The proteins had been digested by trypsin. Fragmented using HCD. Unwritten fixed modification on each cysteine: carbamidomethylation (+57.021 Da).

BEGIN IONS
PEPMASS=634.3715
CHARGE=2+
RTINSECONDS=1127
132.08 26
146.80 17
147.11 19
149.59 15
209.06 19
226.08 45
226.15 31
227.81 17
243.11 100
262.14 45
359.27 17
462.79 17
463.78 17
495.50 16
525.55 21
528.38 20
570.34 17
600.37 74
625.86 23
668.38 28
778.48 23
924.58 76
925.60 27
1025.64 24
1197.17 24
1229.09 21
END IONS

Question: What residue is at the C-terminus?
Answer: The residue is lysine (K).

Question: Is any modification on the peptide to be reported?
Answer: No, nothing to report.

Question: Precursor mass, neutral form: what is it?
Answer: Using (m/z − 1.00728) × 2, the mass is 1266.728 Da.

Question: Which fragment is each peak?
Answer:
243.11	b2
924.58	y8
600.37	y5
262.14	y2
226.08	b2-17
226.15	PK internal
668.38	b6
1025.64	y9
625.86	parent-17^2
147.11	y1
462.79	y8^2

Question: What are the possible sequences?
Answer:
1. NQTPKVPKLDK, 0.99

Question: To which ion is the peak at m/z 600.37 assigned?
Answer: m/z 600.37 is identified as y5, representing the last 5 residues (PKLDK), charge 1+.

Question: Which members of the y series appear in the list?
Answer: y1, y2, y5, y8 and y9.

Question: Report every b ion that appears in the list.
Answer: b2 and b6.

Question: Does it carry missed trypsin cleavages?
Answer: 2, on the C-terminal side of K5 and K8.